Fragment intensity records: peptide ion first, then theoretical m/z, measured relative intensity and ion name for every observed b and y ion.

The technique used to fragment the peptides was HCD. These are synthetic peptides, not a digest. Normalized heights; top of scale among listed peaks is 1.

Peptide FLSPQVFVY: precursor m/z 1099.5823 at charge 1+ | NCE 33
182.081=0.08 "y1";261.160=0.82 "b2";
281.150=0.29 "y2";348.192=1.00 "b3";
445.245=0.12 "b4";527.286=0.09 "y4";
573.303=0.89 "b5";655.345=0.26 "y5";
672.372=0.91 "b6";752.398=0.56 "y6";
819.440=0.39 "b7";918.508=0.12 "b8"

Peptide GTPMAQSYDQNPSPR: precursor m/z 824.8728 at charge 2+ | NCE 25
256.129=0.02 "b3";272.172=0.04 "y2";
387.170=0.02 "b4";456.257=0.13 "y4";
458.207=0.06 "b5";570.299=0.05 "y5";
586.265=0.03 "b6";631.792=0.02 "y11(2+)";
698.358=0.05 "y6";745.838=1.00 "y13(2+)";
813.385=0.08 "y7";976.448=0.08 "y8";
1063.480=0.21 "y9";1079.446=0.01 "b10";
1191.539=0.16 "y10";1193.489=0.01 "b11";
1262.576=0.12 "y11";1393.616=0.03 "y12"

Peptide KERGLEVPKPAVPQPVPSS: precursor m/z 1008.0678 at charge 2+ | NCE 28
290.135=0.40 "y3";414.246=0.02 "b3";
486.256=0.18 "y5";584.352=0.01 "b5";
614.314=0.02 "y6";652.888=0.08 "b12(2+)";
701.414=0.05 "b13(2+)";711.367=0.32 "y7";
713.394=0.10 "b6";765.444=0.20 "b14(2+)";
810.436=0.03 "y8";812.462=0.23 "b7";
813.970=0.10 "b15(2+)";863.504=1.00 "b16(2+)";
879.499=0.03 "y17(2+)";909.515=0.01 "b8";
912.031=0.03 "b17(2+)";944.020=0.01 "y18(2+)";
955.547=0.05 "b18(2+)";978.525=0.09 "y10";
1037.610=0.19 "b9";1134.663=0.01 "b10";
1203.673=0.07 "y12";1205.700=0.04 "b11";
1302.742=0.01 "y13";1304.769=0.27 "b12";
1529.880=0.02 "b14"

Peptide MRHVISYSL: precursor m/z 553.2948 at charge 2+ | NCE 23
132.102=0.19 "y1";219.134=0.82 "y2";
288.149=0.11 "b2";319.184=0.13 "b5(2+)";
362.700=0.15 "b6(2+)";382.197=0.21 "y3";
444.231=0.39 "b7(2+)";469.229=0.23 "y4";
524.276=0.38 "b4";582.313=0.11 "y5";
637.360=1.00 "b5";724.392=0.41 "b6";
887.456=0.80 "b7";974.488=0.21 "b8"

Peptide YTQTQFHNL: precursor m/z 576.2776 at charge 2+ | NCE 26
132.102=0.03 "y1";246.145=0.18 "y2";
265.118=0.58 "b2";329.669=0.04 "y5(2+)";
383.204=0.29 "y3";393.177=0.09 "b3";
444.222=0.20 "y7(2+)";494.225=0.10 "b4";
494.746=0.23 "y8(2+)";510.730=0.10 "b8(2+)";
530.272=0.38 "y4";622.283=0.06 "b5";
658.331=0.23 "y5";759.378=1.00 "y6";
887.437=0.90 "y7";906.410=0.07 "b7";
988.485=0.46 "y8"

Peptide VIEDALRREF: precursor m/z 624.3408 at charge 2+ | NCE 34
166.086=0.03 "y1";213.160=0.33 "b2";
342.202=0.04 "b3";396.230=1.00 "y6(2+)";
451.230=0.09 "y3";453.743=0.35 "y7(2+)";
457.229=0.04 "b4";477.280=0.11 "b8(2+)";
518.265=0.15 "y8(2+)";541.801=0.17 "b9(2+)";
574.807=0.14 "y9(2+)";797.452=0.04 "b7";
906.479=0.03 "y7";1035.522=0.07 "y8"

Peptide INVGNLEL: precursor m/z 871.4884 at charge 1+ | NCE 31
228.134=1.00 "b2";261.145=0.08 "y2";
327.203=0.16 "b3";384.224=0.32 "b4";
498.267=0.48 "b5";611.351=0.30 "b6";
644.361=0.11 "y6";740.394=0.10 "b7"

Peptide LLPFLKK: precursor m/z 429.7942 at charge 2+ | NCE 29
147.113=0.04 "y1";227.175=0.18 "b2";
275.208=0.12 "y2";316.710=0.65 "y5(2+)";
373.252=0.03 "y6(2+)";388.292=0.12 "y3";
535.360=0.13 "y4";632.413=1.00 "y5";
745.497=0.04 "y6"

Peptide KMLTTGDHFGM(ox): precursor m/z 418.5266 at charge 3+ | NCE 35
166.053=1.00 "y1";223.075=0.29 "y2";
260.143=0.29 "b2";370.143=0.21 "y3";
373.227=0.62 "b3";390.653=0.03 "y7(2+)";
442.718=0.32 "b8(2+)";474.274=0.38 "b4";
507.202=0.15 "y4";516.253=0.06 "b9(2+)";
544.763=0.15 "b10(2+)";622.229=0.09 "y5";
679.250=0.44 "y6";747.371=0.21 "b7";
780.298=0.12 "y7";884.429=0.09 "b8"